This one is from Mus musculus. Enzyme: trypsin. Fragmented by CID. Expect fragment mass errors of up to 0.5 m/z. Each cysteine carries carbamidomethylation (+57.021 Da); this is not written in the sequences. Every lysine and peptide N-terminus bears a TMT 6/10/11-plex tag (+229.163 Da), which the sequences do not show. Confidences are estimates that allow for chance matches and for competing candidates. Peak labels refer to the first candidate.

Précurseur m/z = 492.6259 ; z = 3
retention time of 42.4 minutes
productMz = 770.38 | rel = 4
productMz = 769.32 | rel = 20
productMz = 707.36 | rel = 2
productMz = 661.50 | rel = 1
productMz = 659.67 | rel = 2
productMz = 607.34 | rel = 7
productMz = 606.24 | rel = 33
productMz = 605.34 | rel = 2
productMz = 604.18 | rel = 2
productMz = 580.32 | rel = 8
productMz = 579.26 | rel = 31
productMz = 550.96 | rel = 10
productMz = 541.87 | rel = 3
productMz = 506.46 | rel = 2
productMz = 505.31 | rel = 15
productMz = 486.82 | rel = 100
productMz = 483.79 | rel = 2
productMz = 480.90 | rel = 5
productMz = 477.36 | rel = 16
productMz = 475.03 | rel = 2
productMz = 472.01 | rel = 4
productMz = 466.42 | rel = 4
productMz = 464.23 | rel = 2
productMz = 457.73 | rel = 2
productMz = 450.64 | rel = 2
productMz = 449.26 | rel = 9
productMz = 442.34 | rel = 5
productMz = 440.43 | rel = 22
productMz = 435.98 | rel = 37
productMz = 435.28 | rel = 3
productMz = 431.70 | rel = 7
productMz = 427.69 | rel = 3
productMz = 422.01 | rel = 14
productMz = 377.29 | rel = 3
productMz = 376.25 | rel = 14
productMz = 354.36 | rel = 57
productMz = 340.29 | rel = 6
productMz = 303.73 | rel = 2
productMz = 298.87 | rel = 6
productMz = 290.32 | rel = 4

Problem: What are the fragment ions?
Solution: y1 +K 376.25, y2 +E 505.31, y3 +T 606.24, y3^2+ 303.73, y4 +Y 769.32, y5^2+ +Q 449.26, b2 +VI 442.34, b3 +H 579.26, b3^2+ 290.32, b4 +Q 707.36, b4^2+ 354.36, b5^2+ +Y 435.98, b7^2+ +TE 550.96, y5-H2O^2+ 440.43, b6-H2O^2+ 477.36, y1 isotope 377.29, y2 isotope 506.46, b3 isotope 580.32, y3 isotope 607.34, y4 isotope 770.38

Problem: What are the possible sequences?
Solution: VIHQYTEK
P(correct): 0.99
Alternatives: nothing close

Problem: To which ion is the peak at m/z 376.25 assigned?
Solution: That's y1 at m/z 376.25, in other words the last residue (K), charge 1+.

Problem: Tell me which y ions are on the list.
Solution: y1, y2, y3, y4 and y5.

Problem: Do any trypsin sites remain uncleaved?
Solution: Zero missed sites.

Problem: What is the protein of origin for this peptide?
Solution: Cytochrome P450 4X1 (Cyp4x1, Q6A152), residues 253 to 260.